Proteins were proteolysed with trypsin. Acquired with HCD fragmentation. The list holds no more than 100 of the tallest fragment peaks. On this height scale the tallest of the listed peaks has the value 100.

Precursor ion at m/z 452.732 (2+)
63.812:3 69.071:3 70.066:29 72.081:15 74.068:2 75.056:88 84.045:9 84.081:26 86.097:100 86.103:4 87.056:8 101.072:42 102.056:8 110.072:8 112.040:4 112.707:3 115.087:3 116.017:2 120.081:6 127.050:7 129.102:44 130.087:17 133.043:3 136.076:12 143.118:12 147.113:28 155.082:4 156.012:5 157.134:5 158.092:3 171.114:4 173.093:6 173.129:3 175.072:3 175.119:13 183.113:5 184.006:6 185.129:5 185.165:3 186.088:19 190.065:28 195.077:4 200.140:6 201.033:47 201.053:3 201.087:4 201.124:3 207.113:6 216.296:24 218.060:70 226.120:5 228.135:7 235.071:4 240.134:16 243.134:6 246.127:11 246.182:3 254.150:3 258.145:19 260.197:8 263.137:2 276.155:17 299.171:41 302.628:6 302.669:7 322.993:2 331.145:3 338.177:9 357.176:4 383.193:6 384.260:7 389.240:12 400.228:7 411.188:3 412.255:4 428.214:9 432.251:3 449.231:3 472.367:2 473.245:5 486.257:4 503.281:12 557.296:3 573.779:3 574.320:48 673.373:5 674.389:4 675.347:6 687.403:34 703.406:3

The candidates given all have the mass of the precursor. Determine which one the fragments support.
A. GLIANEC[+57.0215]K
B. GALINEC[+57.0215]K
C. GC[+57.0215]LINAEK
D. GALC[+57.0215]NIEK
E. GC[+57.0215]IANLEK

E, which is GC[+57.0215]IANLEK.

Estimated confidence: 99%
Labelled peaks: 86.10 is L/I immonium | 218.06 is b2 | 574.32 is y5 | 129.10 is y1-H2O | 299.17 is int IAN | 687.40 is y6 | 147.11 is y1 | 190.07 is a2 | 84.08 is K-NH3 immonium | 258.15 is y2-H2O | 276.16 is y2 | 130.09 is y1-NH3 | 503.28 is y4 | 389.24 is y3 | 84.05 is E-H2O immonium | 428.21 is int ANLE | 87.06 is N immonium | 102.06 is E immonium | 357.18 is int NLE | 486.26 is y4-NH3 | 412.26 is int IANL | 133.04 is C(cam) immonium | 331.15 is b3 | 557.30 is y5-NH3